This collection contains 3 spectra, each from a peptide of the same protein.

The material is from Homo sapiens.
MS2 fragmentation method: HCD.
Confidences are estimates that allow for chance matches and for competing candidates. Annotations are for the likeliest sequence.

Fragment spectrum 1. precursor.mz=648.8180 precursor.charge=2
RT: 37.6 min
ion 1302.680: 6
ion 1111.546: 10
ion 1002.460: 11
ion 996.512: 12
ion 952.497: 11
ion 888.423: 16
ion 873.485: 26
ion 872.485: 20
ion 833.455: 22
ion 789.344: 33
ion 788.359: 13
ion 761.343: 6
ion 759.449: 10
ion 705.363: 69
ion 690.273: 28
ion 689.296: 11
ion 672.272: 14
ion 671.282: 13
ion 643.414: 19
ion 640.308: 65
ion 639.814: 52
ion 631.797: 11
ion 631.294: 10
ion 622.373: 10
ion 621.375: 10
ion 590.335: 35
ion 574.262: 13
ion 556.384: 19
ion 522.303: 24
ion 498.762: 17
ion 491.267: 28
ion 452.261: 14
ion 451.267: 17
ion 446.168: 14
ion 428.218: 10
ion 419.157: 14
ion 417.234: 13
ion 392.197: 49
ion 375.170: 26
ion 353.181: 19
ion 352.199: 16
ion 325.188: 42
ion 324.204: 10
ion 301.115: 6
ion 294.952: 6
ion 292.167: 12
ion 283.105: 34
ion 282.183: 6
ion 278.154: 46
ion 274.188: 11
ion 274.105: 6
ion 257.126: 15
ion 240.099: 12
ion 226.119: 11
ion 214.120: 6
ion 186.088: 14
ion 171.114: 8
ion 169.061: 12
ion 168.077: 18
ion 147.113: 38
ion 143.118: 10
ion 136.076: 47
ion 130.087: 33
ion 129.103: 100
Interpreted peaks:
- y1-18, 129.10
- y1-17, 130.09
- imm. Y, 136.08
- y1, 147.11
- b2-18, 168.08
- b2-17, 169.06
- b2, 186.09
- int VN, 214.12
- y2, 278.15
- b3-18, 283.11
- int YK, 292.17
- b3, 301.12
- y6(2+), 353.18
- y3-17, 375.17
- y3, 392.20
- y7(2+), 417.23
- int DVVN, 428.22
- b4-18, 446.17
- y4, 491.27
- y8(2+), 498.76
- b5-18, 574.26
- y5, 590.34
- p-18(2+), 639.81
- p-17(2+), 640.31
- b6-18, 689.30
- b6-17, 690.27
- y6, 705.36
- b7-18, 788.36
- b7-17, 789.34
- y7, 833.46
- y8, 996.51
- b9-17, 1002.46
- y9, 1111.55
Likeliest peptide: QGDYKDVVNMK (0.99)

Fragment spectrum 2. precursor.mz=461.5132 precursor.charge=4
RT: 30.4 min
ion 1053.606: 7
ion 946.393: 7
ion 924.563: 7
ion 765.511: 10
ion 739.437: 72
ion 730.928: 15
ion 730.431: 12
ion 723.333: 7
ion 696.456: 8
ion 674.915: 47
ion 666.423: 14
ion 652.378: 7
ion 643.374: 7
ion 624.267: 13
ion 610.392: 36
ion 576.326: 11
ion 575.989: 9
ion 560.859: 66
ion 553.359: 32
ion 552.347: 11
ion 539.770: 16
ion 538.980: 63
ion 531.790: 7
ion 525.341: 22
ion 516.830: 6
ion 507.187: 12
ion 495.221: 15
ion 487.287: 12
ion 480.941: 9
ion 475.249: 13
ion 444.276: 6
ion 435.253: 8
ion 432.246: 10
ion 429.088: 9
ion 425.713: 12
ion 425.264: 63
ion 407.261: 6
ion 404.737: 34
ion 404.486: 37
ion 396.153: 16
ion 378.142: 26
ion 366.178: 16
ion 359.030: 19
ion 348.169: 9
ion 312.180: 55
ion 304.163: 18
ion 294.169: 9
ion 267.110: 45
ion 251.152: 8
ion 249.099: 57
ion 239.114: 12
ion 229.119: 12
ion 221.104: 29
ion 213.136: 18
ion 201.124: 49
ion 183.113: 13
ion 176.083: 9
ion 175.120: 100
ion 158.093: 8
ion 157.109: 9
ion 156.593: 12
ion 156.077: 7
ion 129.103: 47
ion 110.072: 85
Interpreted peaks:
- imm. H, 110.07
- y2(2+), 156.59
- y1-18, 157.11
- y1-17, 158.09
- y1, 175.12
- a2, 201.12
- y3(2+), 213.14
- b2, 229.12
- int EH-28, 239.11
- int EH-18, 249.10
- int LH, 251.15
- int EH, 267.11
- y2-18, 294.17
- y2, 312.18
- b3-18, 348.17
- b3, 366.18
- int EHE-18, 378.14
- int EHE, 396.15
- y13(4+), 404.49
- y13(4+)+i, 404.74
- y10(3+), 407.26
- y3, 425.26
- b4, 495.22
- y8-17(2+), 516.83
- y8(2+), 525.34
- y13(3+), 538.98
- b9(2+), 539.77
- y9-17(2+), 552.35
- y4, 553.36
- y9(2+), 560.86
- y10(2+), 610.39
- b5, 624.27
- y11(2+), 674.92
- b6, 723.33
- y12-18(2+), 730.43
- y12-17(2+), 730.93
- y12(2+), 739.44
- y6, 765.51
Likeliest peptide: VEHEEVAQRVIKLHR (0.99)

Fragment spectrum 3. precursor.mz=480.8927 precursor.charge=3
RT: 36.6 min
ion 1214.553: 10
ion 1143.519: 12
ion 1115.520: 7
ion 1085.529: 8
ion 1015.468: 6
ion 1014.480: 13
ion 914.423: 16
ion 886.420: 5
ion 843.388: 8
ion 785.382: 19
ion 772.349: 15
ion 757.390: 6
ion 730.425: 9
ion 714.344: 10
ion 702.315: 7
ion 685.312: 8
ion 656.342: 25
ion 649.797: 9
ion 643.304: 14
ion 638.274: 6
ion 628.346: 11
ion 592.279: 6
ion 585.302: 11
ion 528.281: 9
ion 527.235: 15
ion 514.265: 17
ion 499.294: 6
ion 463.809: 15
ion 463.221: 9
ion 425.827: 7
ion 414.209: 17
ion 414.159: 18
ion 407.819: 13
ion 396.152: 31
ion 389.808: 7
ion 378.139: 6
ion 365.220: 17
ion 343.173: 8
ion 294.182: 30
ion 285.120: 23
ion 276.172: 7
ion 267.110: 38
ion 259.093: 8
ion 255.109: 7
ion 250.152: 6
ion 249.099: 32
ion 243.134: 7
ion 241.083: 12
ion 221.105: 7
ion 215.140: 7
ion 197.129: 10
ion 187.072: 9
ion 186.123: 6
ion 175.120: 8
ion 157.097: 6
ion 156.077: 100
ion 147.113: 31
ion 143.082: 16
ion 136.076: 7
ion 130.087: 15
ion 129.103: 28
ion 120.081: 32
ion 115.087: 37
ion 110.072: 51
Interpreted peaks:
- imm. H, 110.07
- a2, 115.09
- b2, 143.08
- y1, 156.08
- int AD, 187.07
- int LE-28, 215.14
- int EE-18, 241.08
- int LE, 243.13
- int EE, 259.09
- y2-18, 267.11
- y2, 285.12
- int ADR, 343.17
- y3-18, 396.15
- y3, 414.16
- b4, 414.21
- b9(2+), 514.27
- int RLEE, 528.28
- y9(2+), 592.28
- a6, 628.35
- y5-18, 638.27
- b11(2+), 643.30
- y10(2+), 649.80
- b6, 656.34
- y11(2+), 685.31
- a7, 757.39
- b7, 785.38
- b8, 914.42
Likeliest peptide: AADRLEEEIEEH (0.99)

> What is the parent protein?
Transmembrane and coiled-coil domain-containing protein 3 (TMCO3, Q6UWJ1).

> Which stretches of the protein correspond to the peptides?
VEHEEVAQRVIKLHR (23-37), QGDYKDVVNMK (122-132), AADRLEEEIEEH (190-201).

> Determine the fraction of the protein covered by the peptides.
The peptides include 38 of the 677 residues of the protein (6%).